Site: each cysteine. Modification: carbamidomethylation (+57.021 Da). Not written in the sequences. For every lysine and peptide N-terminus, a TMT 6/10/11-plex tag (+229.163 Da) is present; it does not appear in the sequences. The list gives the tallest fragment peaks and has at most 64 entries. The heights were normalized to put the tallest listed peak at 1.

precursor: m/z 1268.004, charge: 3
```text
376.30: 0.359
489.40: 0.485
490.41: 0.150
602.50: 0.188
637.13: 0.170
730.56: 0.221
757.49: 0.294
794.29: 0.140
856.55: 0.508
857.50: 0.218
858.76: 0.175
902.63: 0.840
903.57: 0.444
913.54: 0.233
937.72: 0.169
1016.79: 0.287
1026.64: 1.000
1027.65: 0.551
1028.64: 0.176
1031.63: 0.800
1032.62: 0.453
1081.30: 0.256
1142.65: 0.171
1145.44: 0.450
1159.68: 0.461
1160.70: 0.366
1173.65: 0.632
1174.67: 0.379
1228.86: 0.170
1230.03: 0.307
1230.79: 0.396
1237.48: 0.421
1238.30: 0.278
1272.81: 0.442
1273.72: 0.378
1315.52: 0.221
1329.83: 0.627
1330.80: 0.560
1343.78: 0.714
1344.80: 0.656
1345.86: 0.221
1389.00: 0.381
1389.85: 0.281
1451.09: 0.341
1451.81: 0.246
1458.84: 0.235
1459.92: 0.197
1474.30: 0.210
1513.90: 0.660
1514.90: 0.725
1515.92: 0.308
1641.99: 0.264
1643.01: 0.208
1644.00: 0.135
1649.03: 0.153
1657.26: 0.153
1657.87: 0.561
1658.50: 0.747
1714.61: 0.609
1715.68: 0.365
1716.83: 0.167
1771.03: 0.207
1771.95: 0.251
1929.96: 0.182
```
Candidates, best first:
1. LAGGNDVGIFVAGIQEGTSAEQEGLQEGDQILK, 0.99
PTMs: only the fixed ones
Chemical formula: C159[13C]8H271N41[15N]2O57
Monoisotopic mass: 3800.9838 Da
Share of listed intensity explained: 73%
Bonds covered: 21 of 32
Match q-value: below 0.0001
Protein: Tight junction protein 2 (TJP2, Q9UDY2)
Residues: 525-557
Precursor neutral mass: 3800.990 Da
Residues the ladder does not order: L1-D6, V11-A12, G13-I14, G17-T18, S19-A20, G24-L25, G28-D29
Peak labels:
mz,ion
376.30,y1
489.40,y2
490.41,y2 isotope
602.50,y3
637.13,y9 2+ or b11 2+
730.56,y4
757.49,b6
794.29,y12 2+
856.55,b7
857.50,b7 isotope
858.76,y13 2+
902.63,y6
903.57,y6 isotope
913.54,b8
937.72,y15 2+
1016.79,y17 2+
1026.64,b9
1027.65,b9 isotope
1031.63,y7
1032.62,y7 isotope
1081.30,y18 2+
1142.65,y8-NH3
1145.44,y19 2+
1159.68,y8
1160.70,y8 isotope
1173.65,b10
1174.67,b10 isotope
1230.03,y21 2+
1237.48,b23 2+
1272.81,y9 or b11
1315.52,y23 2+
1329.83,y10
1330.80,y10 isotope
1343.78,b12
1344.80,b12 isotope
1389.00,y24 2+
1451.09,b27 2+
1458.84,y11
1459.92,y11 isotope
1513.90,b14
1641.99,b15
1643.01,b15 isotope
1657.26,b31 2+ or y30-H2O 2+
1771.03,b16
1771.95,b16 isotope

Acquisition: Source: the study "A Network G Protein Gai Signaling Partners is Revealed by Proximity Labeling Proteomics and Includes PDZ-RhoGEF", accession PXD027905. Organism: Homo sapiens. enzyme=trypsin. Data were collected with CID fragmentation on Orbitrap Fusion. Low-resolution MS/MS; allow 0.5 m/z on fragment masses.